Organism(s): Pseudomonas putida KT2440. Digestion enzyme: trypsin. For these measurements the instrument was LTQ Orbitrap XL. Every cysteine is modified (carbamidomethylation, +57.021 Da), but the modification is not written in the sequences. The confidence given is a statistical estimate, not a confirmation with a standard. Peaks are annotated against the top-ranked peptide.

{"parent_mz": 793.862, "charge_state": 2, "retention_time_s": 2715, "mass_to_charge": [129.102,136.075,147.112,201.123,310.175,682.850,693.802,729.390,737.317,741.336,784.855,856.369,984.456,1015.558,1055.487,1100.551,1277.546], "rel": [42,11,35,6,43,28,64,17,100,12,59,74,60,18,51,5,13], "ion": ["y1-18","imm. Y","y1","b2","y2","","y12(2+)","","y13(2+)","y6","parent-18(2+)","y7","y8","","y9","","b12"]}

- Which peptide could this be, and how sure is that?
  LSSDEAKDESSQYK, probability 99%